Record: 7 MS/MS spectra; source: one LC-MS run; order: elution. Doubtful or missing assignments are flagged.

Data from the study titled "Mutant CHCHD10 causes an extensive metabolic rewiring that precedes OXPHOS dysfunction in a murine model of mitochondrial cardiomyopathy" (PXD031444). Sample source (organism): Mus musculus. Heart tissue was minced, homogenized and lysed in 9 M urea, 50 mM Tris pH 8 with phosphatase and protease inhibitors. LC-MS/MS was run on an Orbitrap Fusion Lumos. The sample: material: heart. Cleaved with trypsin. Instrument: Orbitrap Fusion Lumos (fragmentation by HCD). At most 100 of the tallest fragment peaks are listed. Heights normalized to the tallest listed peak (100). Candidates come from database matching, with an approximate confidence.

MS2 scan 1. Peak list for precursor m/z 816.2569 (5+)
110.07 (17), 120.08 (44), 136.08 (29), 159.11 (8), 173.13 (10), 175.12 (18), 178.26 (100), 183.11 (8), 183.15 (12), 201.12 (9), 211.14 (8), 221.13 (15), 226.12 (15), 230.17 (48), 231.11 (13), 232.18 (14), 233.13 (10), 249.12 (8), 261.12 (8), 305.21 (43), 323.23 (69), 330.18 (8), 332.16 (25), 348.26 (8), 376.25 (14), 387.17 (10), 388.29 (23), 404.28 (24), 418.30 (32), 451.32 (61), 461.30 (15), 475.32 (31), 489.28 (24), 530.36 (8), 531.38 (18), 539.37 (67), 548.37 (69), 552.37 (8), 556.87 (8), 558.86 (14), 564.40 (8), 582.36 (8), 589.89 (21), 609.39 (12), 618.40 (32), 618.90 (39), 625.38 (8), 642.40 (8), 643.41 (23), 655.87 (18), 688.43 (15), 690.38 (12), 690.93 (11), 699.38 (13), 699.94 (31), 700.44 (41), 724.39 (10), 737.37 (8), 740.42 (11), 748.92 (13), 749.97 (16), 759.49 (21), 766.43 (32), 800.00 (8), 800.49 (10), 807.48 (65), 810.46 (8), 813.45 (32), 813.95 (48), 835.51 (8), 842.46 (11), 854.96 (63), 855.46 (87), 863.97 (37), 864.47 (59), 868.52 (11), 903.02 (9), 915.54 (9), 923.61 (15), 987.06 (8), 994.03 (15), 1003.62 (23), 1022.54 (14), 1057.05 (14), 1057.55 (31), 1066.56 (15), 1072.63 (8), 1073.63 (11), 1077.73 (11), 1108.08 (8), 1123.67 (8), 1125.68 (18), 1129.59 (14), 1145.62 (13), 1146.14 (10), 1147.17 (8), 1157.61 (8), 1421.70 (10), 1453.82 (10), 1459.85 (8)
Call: [+304.2071]-ILLDQGQTHSVETPYGSVTFTVYGTPK[+304.2071]PK[+304.2071] as its M+1 isotope
Assignment confidence: confident, 99%
Identified fragments: b13-NH3++ at 855.46 | y2 at 548.37 | y4++ at 539.37 | b13-H2O++ at 854.96 | y1 at 451.32 | b13++ iso1 at 864.47 | b12++ iso1 at 813.95 | immonium F at 120.08 | tag ion at 305.21 | y7++ iso1 at 700.44 | y6++ iso1 at 618.90 | b13++ at 863.97 | b12++ at 813.45 | y6++ at 618.40 | b1 at 418.30 | y7++ at 699.94 | b17-NH3++ at 1057.55 | immonium Y at 136.08 | b4 at 759.49 | y5++ at 589.89 | b9++ at 655.87 | b2 at 531.38 | immonium H at 110.07 | int. GTPK[+304.2071] at 688.43 | b15++ at 994.03 | int. TF-CO at 221.13 | b16++ at 1022.54 | b17-H2O++ at 1057.05 | b11++ at 748.92 | int. TF-H2O at 231.11 | b10++ at 699.38 | b10-H2O++ at 690.38 | y6-H2O++ at 609.39 | y7-H2O++ at 690.93 | b11-NH3++ at 740.42 | y4 at 1077.73 | b7 iso1 at 1073.63 | y9++ iso1 at 800.49 | int. PY-CO at 233.13 | int. VT-CO at 173.13 | int. VT at 201.12 | y11-NH3++ at 915.54 | b19-NH3++ at 1157.61 | int. VT-H2O at 183.11 | int. TF at 249.12 | y2-H2O at 530.36 | int. PY at 261.12 | b7 at 1072.63 | y9++ at 800.00

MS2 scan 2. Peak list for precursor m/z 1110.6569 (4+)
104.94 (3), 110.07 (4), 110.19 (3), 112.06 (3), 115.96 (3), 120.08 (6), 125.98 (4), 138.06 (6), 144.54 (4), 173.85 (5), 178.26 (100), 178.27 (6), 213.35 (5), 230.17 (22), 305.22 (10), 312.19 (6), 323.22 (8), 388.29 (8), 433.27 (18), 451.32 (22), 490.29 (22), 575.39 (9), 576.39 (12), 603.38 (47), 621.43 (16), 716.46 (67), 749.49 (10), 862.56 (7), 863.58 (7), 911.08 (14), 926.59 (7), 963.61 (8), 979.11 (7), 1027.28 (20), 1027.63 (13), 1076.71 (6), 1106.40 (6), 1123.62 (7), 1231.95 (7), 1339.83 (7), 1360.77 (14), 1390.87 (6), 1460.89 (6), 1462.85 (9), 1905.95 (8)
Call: [+304.2071]-QGLLPLTFADPSDYNK[+304.2071]IHPVDK[+304.2071]LTIQGLK[+304.2071] as its M+1 isotope
Assignment confidence: fairly confident, 95%
Identified fragments: b4 at 716.46 | b3 at 603.38 | b2 at 490.29 | y1 at 451.32 | b1 at 433.27 | y3 at 621.43 | b10 at 1360.77 | b7 at 1027.63 | a3 iso1 at 576.39 | tag ion at 305.22 | y4 at 749.49 | a3 at 575.39 | y6 at 963.61 | y12++ at 979.11 | b6 at 926.59 | y5 at 862.56 | immonium F at 120.08 | y7 at 1076.71 | int. PLT at 312.19 | immonium H at 110.07

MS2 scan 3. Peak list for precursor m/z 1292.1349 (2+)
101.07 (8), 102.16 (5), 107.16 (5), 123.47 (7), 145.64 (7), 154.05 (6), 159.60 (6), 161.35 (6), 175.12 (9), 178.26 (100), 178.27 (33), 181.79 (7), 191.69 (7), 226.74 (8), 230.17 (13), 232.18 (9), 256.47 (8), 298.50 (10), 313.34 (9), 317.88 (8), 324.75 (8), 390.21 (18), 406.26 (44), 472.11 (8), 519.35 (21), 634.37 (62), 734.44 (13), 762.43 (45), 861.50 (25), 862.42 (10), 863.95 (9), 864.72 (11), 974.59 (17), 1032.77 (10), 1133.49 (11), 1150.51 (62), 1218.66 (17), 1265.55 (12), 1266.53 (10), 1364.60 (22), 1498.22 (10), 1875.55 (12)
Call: [+304.2071]-TLDQVLEDVDQC[+57.0215]C[+57.0215]QALSQR as its M+1 isotope
Assignment confidence: confident, 99%
Identified fragments: y9 at 1150.51 | b3 at 634.37 | b4 at 762.43 | b1 at 406.26 | b5 at 861.50 | y11 at 1364.60 | b2 at 519.35 | y3 at 390.21 | b6 at 974.59 | b8 at 1218.66 | a4 at 734.44 | y10 at 1265.55 | y9-NH3 at 1133.49 | y7 at 862.42 | y1 at 175.12 | immonium Q at 101.07

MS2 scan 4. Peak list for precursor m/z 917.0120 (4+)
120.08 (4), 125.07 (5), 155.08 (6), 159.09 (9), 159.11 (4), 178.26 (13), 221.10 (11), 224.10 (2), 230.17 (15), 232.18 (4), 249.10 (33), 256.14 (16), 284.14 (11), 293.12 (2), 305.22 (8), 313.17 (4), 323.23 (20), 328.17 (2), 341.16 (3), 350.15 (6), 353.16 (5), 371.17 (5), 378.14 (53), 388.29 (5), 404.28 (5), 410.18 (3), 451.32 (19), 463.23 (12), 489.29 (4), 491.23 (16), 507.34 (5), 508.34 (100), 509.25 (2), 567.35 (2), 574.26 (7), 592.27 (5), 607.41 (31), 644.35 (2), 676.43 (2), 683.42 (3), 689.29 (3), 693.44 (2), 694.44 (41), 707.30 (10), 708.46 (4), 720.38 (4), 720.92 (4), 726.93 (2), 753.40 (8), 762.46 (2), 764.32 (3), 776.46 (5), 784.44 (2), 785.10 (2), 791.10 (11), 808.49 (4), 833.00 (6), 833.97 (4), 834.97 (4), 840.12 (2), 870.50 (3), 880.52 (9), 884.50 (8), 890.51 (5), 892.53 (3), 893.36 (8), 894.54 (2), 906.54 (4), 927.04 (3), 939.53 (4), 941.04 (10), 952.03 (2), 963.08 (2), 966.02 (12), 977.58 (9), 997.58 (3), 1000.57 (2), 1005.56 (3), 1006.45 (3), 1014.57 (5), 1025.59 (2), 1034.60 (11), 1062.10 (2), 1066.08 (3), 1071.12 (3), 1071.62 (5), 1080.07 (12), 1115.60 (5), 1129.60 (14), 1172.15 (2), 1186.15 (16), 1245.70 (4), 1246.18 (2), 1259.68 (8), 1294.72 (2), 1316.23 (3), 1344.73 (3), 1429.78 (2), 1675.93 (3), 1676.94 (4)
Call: [+304.2071]-Q[-17.0265]HEITDGEITSK[+304.2071]PMVLFLGPWSVGK[+304.2071]
Assignment confidence: tentative, 60%
Other contenders: something else [tentative, 40%]
Identified fragments: y2 at 508.34 | y4 at 694.44 | y3 at 607.41 | y1 at 451.32 | int. PW-CO at 256.14 | b16++ at 1186.15 | b15++ at 1129.60 | b12++ at 966.02 | b14++ at 1080.07 | y7 at 1034.60 | b16+++ at 791.10 | int. PW at 284.14 | immonium W at 159.09 | y5 at 880.52 | y6 at 977.58 | b15+++ at 753.40 | b17++ at 1259.68 | tag ion at 305.22 | int. GP at 155.08 | int. PWS at 371.17 | int. PWS-H2O at 353.16 | b14+++ at 720.38 | immonium F at 120.08 | y6++ at 489.29 | b18++ at 1316.23 | int. GPW at 341.16 | b19++ at 1344.73 | b17+++ at 840.12 | b12+++ at 644.35 | int. PMV at 328.17 | y4-H2O at 676.43

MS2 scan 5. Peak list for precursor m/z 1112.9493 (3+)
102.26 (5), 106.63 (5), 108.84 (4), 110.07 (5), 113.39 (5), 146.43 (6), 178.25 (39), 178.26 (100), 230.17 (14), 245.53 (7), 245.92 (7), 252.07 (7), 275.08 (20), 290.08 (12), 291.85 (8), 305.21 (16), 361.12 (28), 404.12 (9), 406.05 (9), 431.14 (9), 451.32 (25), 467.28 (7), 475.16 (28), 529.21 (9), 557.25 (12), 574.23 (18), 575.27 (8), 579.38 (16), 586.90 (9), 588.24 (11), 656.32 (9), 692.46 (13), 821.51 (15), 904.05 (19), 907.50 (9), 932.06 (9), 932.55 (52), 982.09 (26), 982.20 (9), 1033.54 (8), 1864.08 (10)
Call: GGC[+57.0215]EAIVDTGTSLLVGPVEEVK[+304.2071]ELQK[+304.2071]
Assignment confidence: fairly confident, 90%
Identified fragments: y11++ at 932.55 | int. C[+57.0215]EA at 361.12 | b5 at 475.16 | y12++ at 982.09 | y1 at 451.32 | b3 at 275.08 | y10++ at 904.05 | tag ion at 305.21 | y2 at 579.38 | y4 at 821.51 | y3 at 692.46 | b6 at 588.24 | b4 at 404.12

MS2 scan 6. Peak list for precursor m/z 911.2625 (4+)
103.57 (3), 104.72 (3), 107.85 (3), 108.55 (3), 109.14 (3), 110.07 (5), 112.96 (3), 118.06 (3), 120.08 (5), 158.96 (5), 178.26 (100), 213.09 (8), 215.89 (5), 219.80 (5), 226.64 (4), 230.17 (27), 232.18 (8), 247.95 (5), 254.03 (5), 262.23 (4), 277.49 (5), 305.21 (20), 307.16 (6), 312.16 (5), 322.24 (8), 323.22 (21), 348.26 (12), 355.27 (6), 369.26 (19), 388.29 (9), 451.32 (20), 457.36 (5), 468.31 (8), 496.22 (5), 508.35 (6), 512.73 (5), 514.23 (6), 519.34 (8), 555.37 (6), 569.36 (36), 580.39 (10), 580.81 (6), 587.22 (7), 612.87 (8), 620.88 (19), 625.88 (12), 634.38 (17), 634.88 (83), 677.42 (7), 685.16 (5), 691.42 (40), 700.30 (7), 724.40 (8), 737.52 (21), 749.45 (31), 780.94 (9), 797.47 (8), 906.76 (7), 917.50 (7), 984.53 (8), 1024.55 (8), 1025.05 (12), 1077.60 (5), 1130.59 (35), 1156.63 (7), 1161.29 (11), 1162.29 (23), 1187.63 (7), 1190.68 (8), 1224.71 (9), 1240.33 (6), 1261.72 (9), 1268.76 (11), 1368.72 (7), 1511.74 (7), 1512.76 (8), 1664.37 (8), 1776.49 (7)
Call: [+304.2071]-K[+304.2071]PTTTMIPDVDC[+57.0215]LLWAIGRDPNSK[+304.2071] as its M+1 isotope
Assignment confidence: confident, 99%
Identified fragments: b6++ at 634.88 | b7++ at 691.42 | b5++ at 569.36 | y17++ at 1130.59 | y4 at 749.45 | b1 at 737.52 | tag ion at 305.21 | y1 at 451.32 | b1++ at 369.26 | y3-H2O at 634.38 | b6-H2O++ at 625.88 | y15++ iso1 at 1025.05 | b6 at 1268.76 | y9 at 1261.72 | y11++ at 780.94 | int. PD at 213.09 | b9++ at 797.47 | y10++ at 724.40 | y15++ at 1024.55 | b12++ at 984.53 | b3++ at 468.31 | y8 at 1190.68 | int. PDVDC[+57.0215] at 587.22 | y13++ at 917.50 | int. PDVDC[+57.0215]L at 700.30 | y7 at 1077.60 | int. PDV at 312.16

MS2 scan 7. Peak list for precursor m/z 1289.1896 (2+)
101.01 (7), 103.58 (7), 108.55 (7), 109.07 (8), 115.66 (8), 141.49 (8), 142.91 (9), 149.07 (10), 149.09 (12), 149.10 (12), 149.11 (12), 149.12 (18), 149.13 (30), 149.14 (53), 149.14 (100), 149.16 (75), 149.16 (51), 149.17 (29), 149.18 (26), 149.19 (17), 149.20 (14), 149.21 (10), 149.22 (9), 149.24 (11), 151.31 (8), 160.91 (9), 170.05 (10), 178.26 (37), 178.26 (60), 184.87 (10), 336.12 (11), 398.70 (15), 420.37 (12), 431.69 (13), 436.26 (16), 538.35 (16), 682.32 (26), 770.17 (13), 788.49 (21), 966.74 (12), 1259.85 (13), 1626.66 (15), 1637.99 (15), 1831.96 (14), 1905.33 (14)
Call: [+304.2071]-MMDFETFLPMLQHISK[+304.2071] as its M+1 isotope
Assignment confidence: tentative, 60%
Other contenders: something else [tentative, 40%]
Identified fragments: b3 at 682.32 | y4 at 788.49 | b1 at 436.26 | y2 at 538.35